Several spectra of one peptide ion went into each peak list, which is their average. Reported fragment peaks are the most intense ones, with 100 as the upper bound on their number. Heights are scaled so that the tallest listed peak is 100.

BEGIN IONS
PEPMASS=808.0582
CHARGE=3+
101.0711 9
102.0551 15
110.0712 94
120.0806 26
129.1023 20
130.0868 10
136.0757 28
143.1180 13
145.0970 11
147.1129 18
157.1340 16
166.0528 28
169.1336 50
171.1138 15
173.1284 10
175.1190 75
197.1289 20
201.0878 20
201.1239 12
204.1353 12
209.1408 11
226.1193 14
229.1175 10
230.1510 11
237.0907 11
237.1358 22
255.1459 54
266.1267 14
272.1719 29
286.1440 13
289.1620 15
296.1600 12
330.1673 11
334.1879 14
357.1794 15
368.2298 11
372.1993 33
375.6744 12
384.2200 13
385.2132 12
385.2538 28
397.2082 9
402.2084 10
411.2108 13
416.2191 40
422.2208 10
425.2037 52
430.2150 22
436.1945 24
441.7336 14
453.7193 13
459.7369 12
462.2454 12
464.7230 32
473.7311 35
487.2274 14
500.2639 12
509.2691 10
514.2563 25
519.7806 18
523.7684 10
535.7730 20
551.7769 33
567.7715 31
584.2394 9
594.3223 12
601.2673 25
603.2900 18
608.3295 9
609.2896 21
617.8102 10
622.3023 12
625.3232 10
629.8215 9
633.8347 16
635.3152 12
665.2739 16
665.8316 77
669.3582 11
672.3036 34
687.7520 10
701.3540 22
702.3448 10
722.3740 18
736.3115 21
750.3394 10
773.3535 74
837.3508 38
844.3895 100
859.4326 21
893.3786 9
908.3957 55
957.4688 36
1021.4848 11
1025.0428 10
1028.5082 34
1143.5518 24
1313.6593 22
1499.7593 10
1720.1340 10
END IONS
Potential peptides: {"PVHQM[Oxidation]LHSVGLDALATANDM[Oxidation]NR": "confident"}
Modified residues: oxidation on M5 and oxidation on M20
Monoisotopic mass: 2421.1529 Da
Explained intensity: 60%
From protein: Sulfite reductase [NADPH] hemoprotein beta-component (cysI, P17846)
Position in protein: 132-153
Species: Escherichia coli
Peaks accounted for: 101.0711 [Q immonium]; 110.0712 [H immonium]; 143.1180 [int(GL-CO)]; 169.1336 [a2]; 171.1138 [int(GL)]; 175.1190 [y1]; 197.1289 [b2]; 201.1239 [int(LD-CO)]; 209.1408 [int(VH-CO)]; 229.1175 [int(LD)]; 237.1358 [int(VH)]; 266.1267 [int(HQ)]; 286.1440 [int(GLD)]; 289.1620 [y2]; 334.1879 [b3]; 357.1794 [int(GLDA)]; 372.1993 [y3-CH4SO]; 385.2132 [int(VGLD)]; 430.2150 [b7²⁺]; 436.1945 [y3]; 462.2454 [b4]; 464.7230 [b8-H2O²⁺]; 473.7311 [b8²⁺]; 487.2274 [y4-CH4SO]; 514.2563 [b9-H2O²⁺]; 551.7769 [b10²⁺]; 601.2673 [y5-CH4SO]; 608.3295 [b11²⁺]; 609.2896 [b5]; 665.2739 [y5]; 665.8316 [b12²⁺]; 672.3036 [y6-CH4SO]; 701.3540 [b13²⁺]; 722.3740 [b6]; 736.3115 [y6]; 773.3535 [y15-H2O²⁺]; 837.3508 [y7]; 844.3895 [y8-CH4SO]; 859.4326 [b7]; 908.3957 [y8]; 957.4688 [y9-CH4SO]; 1021.4848 [y9]; 1028.5082 [b9-NH3]; 1143.5518 [y11-CH4SO]; 1313.6593 [b12-NH3]; 1499.7593 [y15-CH4SO]

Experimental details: Organism: Escherichia coli. Fragmentation was carried out by HCD.